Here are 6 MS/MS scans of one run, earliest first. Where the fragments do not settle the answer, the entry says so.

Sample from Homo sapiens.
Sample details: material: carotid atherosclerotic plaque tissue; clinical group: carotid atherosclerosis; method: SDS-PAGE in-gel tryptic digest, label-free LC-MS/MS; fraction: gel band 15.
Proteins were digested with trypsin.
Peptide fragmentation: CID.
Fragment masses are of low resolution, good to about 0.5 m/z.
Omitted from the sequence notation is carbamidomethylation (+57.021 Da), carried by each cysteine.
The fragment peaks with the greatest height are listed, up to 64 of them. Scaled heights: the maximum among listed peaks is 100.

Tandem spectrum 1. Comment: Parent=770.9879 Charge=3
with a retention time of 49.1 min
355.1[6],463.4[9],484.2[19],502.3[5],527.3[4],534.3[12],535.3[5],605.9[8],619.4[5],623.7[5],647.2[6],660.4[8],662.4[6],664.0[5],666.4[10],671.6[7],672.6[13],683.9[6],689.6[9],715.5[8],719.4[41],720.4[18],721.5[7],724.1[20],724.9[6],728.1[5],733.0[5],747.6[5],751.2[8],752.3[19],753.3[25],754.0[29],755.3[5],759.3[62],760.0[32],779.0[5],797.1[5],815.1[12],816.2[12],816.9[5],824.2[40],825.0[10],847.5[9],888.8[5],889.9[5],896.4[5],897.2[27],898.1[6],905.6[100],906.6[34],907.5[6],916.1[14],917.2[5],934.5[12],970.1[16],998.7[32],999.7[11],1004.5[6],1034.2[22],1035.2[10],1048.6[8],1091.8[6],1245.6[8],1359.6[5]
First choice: none found

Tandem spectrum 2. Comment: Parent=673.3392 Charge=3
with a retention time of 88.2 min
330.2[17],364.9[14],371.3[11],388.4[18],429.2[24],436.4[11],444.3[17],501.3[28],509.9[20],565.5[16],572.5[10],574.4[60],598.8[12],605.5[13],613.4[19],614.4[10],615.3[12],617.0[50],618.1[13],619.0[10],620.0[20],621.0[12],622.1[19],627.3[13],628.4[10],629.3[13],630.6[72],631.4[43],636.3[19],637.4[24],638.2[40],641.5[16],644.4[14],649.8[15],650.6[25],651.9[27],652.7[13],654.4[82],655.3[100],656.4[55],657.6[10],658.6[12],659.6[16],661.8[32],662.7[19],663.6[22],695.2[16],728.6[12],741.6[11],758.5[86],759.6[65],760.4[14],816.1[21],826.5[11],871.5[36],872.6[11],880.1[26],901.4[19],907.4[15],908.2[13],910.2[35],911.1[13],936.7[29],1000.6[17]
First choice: AQKDEEK(ac)M(ox)EIQEIQLK [leaning, 70%] or AQK(ac)DEEKM(ox)EIQEIQLK [doubtful, 20%]
Localization is not certain.
What each peak is (best match):
y(3)-NH3 371.3
y(3) 388.4
b(7)^2+ or y(7)^2+ 436.4
y(4) 501.3
b(8)^2+ 509.9
b(9)^2+ or y(9)^2+ 574.4
y(5)-NH3 613.4
y(5)-NH3 isotope 614.4
y(5) or b(10)^2+ 630.6
y(10)^2+ 659.6
y(6) 758.5
b(13)^2+ 816.1
y(7) 871.5
y(7) isotope 872.6
b(14)^2+ 880.1
y(14)^2+ 910.2
b(15)^2+ 936.7
y(8) 1000.6

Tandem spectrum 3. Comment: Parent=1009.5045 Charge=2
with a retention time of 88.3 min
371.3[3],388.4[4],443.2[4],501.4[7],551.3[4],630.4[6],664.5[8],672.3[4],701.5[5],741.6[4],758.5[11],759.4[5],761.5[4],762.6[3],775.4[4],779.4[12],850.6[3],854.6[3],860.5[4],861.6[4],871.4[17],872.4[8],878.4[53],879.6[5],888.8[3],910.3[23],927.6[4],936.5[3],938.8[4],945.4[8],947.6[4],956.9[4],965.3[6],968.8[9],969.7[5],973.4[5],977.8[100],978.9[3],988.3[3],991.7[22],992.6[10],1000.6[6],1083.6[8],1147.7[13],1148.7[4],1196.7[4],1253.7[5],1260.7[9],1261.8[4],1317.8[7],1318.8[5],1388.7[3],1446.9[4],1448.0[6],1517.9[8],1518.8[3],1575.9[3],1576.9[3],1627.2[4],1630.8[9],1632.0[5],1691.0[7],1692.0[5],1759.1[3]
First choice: AQKDEEK(ac)M(ox)EIQEIQLK [fairly confident, 90%]
Monoisotopic mass: 2017.0038 Da; Explained intensity: 37%; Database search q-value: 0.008
What each peak is:
y(3)-NH3 371.3
y(3) 388.4
b(4) 443.2
y(4) 501.4
y(5) 630.4
b(6) 701.5
y(6)-NH3 741.6
y(6) 758.5
y(6) isotope 759.4
y(12)-H2O^2+ 779.4
b(7) or y(7) 871.4
y(14)^2+ 910.3
y(9) 1147.7
y(9) isotope 1148.7
b(10) 1260.7
b(10) isotope 1261.8
y(10) 1317.8
y(10) isotope 1318.8
b(11) 1388.7
y(11) 1446.9
b(12) 1517.9
b(12) isotope 1518.8
y(12) 1575.9
y(12) isotope 1576.9
b(13) 1630.8
b(13) isotope 1632.0
y(13) 1691.0
y(13) isotope 1692.0

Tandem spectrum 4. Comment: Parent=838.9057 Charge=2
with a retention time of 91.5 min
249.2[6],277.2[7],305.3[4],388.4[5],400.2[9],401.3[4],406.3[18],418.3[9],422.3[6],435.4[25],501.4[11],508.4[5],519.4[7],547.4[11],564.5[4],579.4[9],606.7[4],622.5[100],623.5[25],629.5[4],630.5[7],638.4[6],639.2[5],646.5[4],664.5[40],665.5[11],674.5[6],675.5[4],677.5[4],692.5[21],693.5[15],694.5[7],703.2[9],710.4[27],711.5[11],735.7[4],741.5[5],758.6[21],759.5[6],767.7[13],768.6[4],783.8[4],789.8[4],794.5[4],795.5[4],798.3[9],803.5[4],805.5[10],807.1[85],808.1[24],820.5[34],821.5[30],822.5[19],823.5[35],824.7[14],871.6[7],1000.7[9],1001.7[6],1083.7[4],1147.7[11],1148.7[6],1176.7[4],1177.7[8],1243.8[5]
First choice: (fo)-DEEKM(ox)ELQEIQLK [doubtful, 20%] or (fo)-DEEKM(ox)EIQEIQLK [doubtful, 20%]
I/L variants: identical fragment masses.
What each peak is (best match):
y(3) 388.4
y(4) 501.4
y(5) 630.5
b(5) 677.5
y(11)^2+ 703.2
y(6)-NH3 741.5
y(6) 758.6
y(6) isotope 759.5
y(12)^2+ 767.7
y(7) 871.6
y(8) 1000.7
y(8) isotope 1001.7
y(9) 1147.7
y(9) isotope 1148.7
b(9) 1176.7

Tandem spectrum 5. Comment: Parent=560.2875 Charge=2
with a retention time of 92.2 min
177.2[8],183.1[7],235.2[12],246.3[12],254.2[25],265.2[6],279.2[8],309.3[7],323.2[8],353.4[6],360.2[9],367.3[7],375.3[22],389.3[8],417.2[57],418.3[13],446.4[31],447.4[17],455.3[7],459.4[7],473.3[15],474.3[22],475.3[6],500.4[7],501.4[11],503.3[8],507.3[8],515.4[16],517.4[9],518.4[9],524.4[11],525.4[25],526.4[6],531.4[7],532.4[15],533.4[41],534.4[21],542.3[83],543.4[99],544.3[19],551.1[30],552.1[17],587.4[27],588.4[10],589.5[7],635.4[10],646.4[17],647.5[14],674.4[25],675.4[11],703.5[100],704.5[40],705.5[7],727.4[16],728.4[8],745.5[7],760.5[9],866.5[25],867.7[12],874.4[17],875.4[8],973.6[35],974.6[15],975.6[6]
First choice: (fo)-GPAYGLSAEVK [fairly confident, 90%]
Monoisotopic mass: 1118.5608 Da; Explained intensity: 56%; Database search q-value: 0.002
What each peak is:
b(2) 183.1
y(2) 246.3
b(3) 254.2
y(3) 375.3
a(4) 389.3
b(4) 417.2
b(4) isotope 418.3
y(4) 446.4
b(5) 474.3
b(5) isotope 475.3
y(5)-H2O 515.4
y(5) 533.4
p-H2O^2+ 551.1
b(6) 587.4
b(6) isotope 588.4
y(6) 646.4
b(7) 674.4
b(7) isotope 675.4
y(7) 703.5
y(7) isotope 704.5
b(8)-H2O 727.4
b(8)-H2O isotope 728.4
b(8) 745.5
y(8) 866.5
y(8) isotope 867.7
b(9) 874.4
b(9) isotope 875.4
b(10) 973.6
b(10) isotope 974.6

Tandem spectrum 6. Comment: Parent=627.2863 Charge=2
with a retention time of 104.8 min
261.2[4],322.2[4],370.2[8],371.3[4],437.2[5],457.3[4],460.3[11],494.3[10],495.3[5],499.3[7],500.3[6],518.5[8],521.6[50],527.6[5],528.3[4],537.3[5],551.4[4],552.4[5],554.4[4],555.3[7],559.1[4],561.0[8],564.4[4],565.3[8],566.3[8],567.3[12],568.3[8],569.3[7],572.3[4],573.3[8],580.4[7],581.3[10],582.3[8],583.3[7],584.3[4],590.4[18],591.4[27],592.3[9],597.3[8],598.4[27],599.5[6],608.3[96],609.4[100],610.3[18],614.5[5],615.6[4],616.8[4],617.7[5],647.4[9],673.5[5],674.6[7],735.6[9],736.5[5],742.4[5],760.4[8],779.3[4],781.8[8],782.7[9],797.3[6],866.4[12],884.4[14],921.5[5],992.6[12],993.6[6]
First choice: (fo)-DIISDTSGDFR [doubtful, 35%]
What each peak is:
y(2) 322.2
b(3) 370.2
y(3) 437.2
b(4) 457.3
y(4) 494.3
b(5)-H2O 554.4
b(5) 572.3
y(5) 581.3
b(6) 673.5
b(7)-H2O 742.4
b(7) 760.4
y(7)-H2O 779.3
y(7) 797.3
y(8)-H2O 866.4
y(8) 884.4